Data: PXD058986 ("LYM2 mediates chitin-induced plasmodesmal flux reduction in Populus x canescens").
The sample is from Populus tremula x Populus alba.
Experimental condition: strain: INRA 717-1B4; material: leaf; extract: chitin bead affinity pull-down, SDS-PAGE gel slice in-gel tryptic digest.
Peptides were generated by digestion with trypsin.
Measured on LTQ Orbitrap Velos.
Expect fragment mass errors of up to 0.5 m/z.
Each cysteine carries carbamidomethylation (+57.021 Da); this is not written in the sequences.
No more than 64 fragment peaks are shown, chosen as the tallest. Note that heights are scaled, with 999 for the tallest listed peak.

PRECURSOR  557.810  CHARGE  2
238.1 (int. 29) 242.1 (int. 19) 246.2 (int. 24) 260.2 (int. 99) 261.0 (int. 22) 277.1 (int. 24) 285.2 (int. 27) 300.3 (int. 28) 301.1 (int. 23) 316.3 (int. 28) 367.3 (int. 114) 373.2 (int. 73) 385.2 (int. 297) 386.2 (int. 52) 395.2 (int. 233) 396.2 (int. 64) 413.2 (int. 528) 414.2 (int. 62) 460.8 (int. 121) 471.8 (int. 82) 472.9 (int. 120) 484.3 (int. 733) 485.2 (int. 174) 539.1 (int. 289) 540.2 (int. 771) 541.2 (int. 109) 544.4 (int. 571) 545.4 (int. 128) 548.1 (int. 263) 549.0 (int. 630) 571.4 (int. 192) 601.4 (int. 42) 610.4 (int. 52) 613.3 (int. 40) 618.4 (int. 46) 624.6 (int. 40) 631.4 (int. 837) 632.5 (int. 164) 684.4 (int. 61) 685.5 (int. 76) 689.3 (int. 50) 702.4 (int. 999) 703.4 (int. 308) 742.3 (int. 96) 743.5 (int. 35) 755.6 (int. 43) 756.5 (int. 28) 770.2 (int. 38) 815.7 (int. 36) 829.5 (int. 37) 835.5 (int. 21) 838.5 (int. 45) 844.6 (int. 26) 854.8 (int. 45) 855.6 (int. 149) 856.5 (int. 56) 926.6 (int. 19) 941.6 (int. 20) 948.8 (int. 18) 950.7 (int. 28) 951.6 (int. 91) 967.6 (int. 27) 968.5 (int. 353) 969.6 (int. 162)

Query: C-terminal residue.
K (lysine).

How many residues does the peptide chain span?
It contains 11 residues.

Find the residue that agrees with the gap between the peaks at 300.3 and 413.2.
Observed 112.9, residue mass 113.1, matched to leucine or isoleucine (L/I).

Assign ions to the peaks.
  260.2 y(2)
  373.2 y(3)
  544.4 y(5)
  631.4 y(6)
  316.3 y(6)^2
  702.4 y(7)
  815.7 y(8)
  300.3 b(3)
  413.2 b(4)
  484.3 b(5)
  571.4 b(6)
  742.3 b(8)
  855.6 b(9)
  968.5 b(10)
  242.1 y(2)-H2O
  684.4 y(7)-H2O
  685.5 y(7)-NH3
  395.2 b(4)-H2O
  610.4 b(7)-H2O
  838.5 b(9)-NH3
  951.6 b(10)-NH3
  385.2 a(4)
  549.0 precursor-H2O^2
  414.2 b(4) 13C
  485.2 b(5) 13C
  545.4 y(5) 13C
  632.5 y(6) 13C
  703.4 y(7) 13C
  743.5 b(8) 13C
  856.5 b(9) 13C
  969.6 b(10) 13C

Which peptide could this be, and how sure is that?
[-17.0265]-QTSIASGNLIK (prob. 99%)

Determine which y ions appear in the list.
y2, y3, y5, y6, y7 and y8.